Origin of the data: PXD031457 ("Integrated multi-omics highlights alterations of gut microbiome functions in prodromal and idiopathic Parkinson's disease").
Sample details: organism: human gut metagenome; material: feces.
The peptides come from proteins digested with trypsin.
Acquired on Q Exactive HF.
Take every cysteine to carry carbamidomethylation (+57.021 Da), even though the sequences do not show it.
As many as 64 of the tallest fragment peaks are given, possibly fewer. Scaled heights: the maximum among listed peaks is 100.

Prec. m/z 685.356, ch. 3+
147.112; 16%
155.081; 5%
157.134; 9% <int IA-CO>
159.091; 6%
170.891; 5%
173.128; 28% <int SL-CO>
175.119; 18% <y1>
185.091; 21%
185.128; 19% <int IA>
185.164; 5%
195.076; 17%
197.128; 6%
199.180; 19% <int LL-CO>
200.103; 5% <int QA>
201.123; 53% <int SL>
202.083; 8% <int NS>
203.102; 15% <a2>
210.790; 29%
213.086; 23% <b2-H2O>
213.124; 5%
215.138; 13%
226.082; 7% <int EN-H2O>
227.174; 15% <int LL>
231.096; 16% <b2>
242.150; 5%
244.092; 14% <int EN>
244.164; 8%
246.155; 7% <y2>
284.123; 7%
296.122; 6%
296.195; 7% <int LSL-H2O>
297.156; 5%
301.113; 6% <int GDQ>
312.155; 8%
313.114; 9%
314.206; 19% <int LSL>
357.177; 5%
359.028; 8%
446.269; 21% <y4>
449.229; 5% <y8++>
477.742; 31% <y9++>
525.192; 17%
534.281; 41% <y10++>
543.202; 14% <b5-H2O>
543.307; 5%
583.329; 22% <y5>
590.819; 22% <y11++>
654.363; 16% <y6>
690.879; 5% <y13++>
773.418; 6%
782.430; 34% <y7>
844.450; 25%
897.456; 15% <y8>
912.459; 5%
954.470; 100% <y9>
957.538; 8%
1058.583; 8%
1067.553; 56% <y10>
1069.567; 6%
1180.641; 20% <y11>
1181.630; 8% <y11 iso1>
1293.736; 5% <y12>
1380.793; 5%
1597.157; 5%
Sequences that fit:
#1 ETENSLSLLIGDQAHSIAR: confident, 99%
Mods: none | Chemical formula: C86H144N26O32 | Monoisotopic mass: 2053.0440 Da | Cleavages seen: 13 of 18